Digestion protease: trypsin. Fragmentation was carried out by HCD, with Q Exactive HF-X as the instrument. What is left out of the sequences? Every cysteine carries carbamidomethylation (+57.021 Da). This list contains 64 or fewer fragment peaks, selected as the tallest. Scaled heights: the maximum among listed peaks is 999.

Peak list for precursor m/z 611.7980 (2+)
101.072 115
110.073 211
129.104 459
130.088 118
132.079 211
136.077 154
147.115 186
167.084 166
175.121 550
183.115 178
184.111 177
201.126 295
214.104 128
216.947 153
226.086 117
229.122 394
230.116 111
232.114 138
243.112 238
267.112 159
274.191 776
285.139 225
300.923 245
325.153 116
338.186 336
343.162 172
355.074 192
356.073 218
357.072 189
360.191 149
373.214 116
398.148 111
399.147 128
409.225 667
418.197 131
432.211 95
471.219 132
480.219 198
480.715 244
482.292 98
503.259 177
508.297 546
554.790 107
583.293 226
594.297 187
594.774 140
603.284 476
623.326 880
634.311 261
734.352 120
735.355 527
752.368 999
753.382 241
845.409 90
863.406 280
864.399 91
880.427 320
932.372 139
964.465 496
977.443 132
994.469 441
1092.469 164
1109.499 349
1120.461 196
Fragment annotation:
101.072  immonium Q
136.077  immonium Y
175.121  y1
201.126  a2
229.122  b2
243.112  int NQ
325.153  b3-18
338.186  y2
343.162  b3
409.225  y3
508.297  y4
603.284  parent-17^2
623.326  y5
734.352  y6-18
752.368  y6
863.406  y7-17
880.427  y7
977.443  y8-17
994.469  y8
1092.469  y9-17
1109.499  y9
Candidates:
1. LDNQEDVAYR - 99%
Mods: none
Molecular formula: C51H79N15O20
Backbone bonds with an ion: 9 of 9
Protein match: Glutathione biosynthesis bifunctional protein GshAB (gshAB, A0AAW9KDN7)
Residues: 118-127
Measured neutral mass: 1221.581 Da